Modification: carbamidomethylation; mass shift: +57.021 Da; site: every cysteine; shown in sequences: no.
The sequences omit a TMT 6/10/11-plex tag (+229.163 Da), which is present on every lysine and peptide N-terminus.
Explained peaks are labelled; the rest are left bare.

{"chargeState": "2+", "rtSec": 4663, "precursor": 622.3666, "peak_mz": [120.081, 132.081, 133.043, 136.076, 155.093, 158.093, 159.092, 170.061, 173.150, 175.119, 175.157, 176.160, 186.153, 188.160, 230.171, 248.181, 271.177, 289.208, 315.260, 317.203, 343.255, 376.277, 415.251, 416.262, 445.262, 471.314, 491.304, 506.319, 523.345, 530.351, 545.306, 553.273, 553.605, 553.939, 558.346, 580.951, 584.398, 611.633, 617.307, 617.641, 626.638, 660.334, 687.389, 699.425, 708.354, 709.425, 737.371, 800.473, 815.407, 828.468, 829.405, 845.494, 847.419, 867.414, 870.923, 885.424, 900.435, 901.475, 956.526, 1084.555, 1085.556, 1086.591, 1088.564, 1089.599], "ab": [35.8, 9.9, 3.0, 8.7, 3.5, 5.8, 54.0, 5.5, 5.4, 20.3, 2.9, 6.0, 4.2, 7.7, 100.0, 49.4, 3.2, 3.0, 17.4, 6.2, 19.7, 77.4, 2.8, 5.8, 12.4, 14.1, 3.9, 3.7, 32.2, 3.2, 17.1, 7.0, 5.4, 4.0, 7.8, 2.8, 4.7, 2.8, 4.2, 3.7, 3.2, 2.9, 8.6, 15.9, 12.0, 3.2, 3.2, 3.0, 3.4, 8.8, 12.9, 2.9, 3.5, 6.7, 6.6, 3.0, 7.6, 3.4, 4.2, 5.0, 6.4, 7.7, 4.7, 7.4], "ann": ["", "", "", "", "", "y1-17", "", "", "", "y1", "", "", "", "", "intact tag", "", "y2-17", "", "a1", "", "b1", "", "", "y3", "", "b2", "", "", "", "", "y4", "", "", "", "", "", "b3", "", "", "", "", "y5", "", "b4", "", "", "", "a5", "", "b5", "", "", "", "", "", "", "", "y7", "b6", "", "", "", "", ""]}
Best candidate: LQIDEQLR, near certain
Mods: only the fixed ones
Calculated monoisotopic mass: 1242.7135 Da
Matched intensity: 34%
Observed mass: 1242.719 Da
Order not fixed by the main ion series: none

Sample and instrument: The sample was obtained from Mus musculus. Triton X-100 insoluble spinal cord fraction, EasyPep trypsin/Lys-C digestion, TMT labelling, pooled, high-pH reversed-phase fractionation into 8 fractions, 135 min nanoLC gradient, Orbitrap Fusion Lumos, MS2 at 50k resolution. The sample: material: spinal cord, Triton X-100 insoluble fraction; extract: 0.5% Triton X-100 insoluble fraction. Cleaved with trypsin. The peptides were measured on Orbitrap Fusion Lumos.